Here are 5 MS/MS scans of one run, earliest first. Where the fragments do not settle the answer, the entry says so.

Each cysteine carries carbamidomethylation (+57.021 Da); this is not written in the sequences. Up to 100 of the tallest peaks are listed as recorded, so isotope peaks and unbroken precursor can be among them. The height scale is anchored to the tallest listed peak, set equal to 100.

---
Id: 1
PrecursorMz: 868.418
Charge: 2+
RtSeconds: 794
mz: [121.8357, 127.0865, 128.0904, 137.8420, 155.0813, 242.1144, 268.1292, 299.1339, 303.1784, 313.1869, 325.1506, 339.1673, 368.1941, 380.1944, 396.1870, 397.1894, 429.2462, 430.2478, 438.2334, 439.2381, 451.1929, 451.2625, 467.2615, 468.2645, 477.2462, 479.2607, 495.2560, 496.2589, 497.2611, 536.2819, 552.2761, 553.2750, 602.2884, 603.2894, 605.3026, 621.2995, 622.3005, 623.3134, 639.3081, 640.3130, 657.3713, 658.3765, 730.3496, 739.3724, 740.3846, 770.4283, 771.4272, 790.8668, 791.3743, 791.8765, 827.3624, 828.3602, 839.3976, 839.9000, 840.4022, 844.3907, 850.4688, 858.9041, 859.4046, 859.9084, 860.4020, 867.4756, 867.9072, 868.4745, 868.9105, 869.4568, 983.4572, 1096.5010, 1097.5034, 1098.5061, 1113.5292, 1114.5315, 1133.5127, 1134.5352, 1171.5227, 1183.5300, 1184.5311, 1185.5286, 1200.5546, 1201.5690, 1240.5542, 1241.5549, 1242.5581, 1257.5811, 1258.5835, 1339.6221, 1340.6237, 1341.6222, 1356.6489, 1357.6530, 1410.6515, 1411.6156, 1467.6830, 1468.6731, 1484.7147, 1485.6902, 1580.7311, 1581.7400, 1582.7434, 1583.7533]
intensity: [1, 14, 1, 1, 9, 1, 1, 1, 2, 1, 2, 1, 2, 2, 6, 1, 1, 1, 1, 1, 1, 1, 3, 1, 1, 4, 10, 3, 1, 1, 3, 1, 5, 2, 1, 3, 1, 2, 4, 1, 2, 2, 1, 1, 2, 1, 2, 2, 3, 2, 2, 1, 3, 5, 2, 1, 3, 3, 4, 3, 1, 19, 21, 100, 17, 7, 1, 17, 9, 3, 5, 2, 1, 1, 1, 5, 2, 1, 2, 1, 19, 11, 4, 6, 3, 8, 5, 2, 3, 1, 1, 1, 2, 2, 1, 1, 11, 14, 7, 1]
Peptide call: unknown

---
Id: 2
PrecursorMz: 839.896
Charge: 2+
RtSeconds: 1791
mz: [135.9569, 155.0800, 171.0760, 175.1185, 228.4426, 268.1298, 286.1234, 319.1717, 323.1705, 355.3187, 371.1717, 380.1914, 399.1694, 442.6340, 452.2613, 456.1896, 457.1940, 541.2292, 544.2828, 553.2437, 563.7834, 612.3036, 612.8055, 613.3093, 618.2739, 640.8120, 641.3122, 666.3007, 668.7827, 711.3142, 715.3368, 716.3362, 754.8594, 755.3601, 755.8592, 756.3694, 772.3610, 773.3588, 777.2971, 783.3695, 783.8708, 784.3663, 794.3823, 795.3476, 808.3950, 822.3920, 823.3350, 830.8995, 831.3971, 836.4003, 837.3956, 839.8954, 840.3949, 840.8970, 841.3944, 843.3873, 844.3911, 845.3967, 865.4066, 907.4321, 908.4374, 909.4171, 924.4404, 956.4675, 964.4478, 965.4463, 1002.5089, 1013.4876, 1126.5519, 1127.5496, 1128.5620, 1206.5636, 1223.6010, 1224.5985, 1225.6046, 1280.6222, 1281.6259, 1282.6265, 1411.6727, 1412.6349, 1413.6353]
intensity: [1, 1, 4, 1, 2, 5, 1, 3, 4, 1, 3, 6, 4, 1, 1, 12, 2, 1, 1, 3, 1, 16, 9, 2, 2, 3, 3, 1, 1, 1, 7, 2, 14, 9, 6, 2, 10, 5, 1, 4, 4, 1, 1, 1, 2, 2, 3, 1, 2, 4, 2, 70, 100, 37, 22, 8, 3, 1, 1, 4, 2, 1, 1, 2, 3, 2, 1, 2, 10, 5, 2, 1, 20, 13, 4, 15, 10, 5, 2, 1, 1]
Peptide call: no peptide assigned

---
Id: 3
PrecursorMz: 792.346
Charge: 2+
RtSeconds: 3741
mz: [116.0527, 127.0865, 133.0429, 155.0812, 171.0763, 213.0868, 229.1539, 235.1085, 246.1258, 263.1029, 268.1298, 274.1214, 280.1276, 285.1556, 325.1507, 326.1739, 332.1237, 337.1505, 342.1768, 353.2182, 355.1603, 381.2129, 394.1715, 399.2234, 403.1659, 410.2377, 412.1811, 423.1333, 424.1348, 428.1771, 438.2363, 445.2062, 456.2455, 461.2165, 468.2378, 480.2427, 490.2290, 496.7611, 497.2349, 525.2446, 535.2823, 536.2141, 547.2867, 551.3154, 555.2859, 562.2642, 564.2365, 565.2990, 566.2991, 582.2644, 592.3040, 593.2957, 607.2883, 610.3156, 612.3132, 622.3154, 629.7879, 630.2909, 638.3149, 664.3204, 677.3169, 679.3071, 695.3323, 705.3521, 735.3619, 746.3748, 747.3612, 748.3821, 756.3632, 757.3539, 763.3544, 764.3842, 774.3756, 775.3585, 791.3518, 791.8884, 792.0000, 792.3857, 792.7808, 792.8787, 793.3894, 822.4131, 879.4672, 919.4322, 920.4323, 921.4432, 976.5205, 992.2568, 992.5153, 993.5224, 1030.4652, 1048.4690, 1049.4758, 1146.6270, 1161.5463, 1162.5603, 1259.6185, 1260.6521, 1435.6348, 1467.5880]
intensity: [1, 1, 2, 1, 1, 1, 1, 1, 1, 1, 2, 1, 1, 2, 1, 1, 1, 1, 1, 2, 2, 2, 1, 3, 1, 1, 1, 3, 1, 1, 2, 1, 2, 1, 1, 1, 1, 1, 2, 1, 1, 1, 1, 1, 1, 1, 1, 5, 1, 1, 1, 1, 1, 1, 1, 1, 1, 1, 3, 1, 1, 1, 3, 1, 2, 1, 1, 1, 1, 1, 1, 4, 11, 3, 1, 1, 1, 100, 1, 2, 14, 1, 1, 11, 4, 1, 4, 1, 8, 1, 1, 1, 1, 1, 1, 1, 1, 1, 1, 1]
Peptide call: no peptide assigned

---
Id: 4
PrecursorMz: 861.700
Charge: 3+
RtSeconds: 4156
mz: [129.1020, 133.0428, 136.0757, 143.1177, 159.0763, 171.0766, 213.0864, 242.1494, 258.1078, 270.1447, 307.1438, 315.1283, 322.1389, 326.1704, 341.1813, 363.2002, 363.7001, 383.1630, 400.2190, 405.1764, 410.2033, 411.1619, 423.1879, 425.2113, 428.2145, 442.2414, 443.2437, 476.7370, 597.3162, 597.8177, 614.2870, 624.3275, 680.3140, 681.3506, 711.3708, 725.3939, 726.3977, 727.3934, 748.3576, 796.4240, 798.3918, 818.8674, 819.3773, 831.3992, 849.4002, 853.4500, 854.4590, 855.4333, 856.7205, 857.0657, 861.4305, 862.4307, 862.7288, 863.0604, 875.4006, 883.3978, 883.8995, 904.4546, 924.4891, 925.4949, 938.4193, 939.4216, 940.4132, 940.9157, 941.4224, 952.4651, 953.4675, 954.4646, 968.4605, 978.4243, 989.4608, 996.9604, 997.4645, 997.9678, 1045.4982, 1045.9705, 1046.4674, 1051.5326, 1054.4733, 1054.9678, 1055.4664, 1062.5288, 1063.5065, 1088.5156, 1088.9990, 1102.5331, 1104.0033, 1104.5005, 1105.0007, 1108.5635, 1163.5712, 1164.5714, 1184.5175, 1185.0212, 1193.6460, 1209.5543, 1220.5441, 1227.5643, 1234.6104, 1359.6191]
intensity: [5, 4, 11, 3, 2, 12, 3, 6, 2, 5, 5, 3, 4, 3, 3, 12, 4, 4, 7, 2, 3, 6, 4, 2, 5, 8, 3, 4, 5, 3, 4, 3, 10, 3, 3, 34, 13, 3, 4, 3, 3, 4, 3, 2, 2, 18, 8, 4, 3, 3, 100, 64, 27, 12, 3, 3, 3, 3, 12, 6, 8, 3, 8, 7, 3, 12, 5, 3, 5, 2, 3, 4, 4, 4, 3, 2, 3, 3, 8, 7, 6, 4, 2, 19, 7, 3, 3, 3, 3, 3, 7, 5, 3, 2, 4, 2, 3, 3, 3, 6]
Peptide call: unidentified
Seems to contain ions of: TGYTPDITGTACVDLNECNQAPKPCNFICK/4 at m/z 861.89, with b2 159.0763, y2 307.1438, b3 322.1389, b4 423.1879, b8 849.4002, y7 938.4193, y9 1163.5712, y10 1234.6104

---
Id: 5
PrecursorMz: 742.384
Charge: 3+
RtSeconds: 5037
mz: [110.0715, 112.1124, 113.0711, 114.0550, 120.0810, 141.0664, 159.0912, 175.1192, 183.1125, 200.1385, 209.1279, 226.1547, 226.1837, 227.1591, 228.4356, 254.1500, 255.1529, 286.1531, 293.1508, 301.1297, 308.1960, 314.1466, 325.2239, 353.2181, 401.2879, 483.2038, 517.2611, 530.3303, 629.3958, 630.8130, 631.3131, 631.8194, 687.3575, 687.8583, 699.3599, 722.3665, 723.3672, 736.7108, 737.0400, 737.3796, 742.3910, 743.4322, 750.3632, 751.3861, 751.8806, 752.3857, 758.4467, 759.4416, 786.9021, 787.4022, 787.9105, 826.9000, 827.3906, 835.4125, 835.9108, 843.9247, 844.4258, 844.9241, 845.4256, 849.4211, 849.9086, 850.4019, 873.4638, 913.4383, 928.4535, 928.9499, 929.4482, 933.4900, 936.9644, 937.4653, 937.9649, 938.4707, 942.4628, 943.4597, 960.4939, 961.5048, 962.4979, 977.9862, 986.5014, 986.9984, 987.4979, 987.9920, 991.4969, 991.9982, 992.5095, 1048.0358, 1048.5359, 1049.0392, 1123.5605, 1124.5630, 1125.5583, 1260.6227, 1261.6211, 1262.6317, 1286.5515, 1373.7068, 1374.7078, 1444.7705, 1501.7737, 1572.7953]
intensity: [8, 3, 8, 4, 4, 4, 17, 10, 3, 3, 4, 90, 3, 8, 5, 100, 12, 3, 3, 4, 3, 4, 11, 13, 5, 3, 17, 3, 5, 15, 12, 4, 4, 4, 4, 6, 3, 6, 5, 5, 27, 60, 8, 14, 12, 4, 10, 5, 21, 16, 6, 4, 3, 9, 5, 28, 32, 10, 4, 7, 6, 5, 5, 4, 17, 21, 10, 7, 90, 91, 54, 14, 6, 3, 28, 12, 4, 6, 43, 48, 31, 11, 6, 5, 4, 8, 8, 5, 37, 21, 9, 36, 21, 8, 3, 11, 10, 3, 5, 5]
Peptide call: not identified

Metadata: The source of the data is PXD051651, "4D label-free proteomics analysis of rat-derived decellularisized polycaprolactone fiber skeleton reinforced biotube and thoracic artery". The sample was obtained from Rattus norvegicus. Sample conditions: material: decellularized polycaprolactone fiber reinforced biotube. Proteolysis was carried out with trypsin. The instrument in this experiment was Orbitrap Fusion; ions were fragmented by HCD.